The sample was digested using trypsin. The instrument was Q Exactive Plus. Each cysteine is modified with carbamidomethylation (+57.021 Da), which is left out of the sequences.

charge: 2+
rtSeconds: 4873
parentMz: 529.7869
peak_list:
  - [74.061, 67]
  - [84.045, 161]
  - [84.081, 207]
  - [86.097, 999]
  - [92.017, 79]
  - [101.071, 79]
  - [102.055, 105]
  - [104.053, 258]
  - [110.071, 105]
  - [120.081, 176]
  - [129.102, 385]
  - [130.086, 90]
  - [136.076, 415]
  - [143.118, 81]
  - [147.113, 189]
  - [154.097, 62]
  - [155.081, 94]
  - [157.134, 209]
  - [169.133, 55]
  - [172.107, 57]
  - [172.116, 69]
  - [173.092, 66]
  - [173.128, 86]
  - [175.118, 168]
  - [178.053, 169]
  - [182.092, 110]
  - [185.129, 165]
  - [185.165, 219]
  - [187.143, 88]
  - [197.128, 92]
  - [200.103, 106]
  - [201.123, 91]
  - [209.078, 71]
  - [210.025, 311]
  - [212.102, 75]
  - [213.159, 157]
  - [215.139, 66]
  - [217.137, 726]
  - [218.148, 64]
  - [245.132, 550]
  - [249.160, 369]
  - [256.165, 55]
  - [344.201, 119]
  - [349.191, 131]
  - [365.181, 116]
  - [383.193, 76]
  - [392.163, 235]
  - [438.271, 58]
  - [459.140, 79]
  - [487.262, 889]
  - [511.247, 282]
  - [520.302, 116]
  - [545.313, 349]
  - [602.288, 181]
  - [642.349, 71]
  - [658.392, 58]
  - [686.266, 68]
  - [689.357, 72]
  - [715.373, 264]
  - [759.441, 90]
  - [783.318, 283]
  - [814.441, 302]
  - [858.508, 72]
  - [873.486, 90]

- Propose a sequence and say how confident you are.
  MLVLDPSQR [secure]

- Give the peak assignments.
  84.045 -> imm(Q-17), 86.097 -> imm(L/I), 101.071 -> imm(Q), 104.053 -> imm(M), 175.118 -> y1, 217.137 -> a2, 245.132 -> b2, 344.201 -> b3, 487.262 -> y4, 602.288 -> y5, 715.373 -> y6, 814.441 -> y7
Likely also present: QAVTIPVMAK [z=2] - 147.113 -> y1, 200.103 -> b2, 218.148 -> y2, 349.191 -> y3, 545.313 -> y5, 658.392 -> y6, 759.441 -> y7, 858.508 -> y8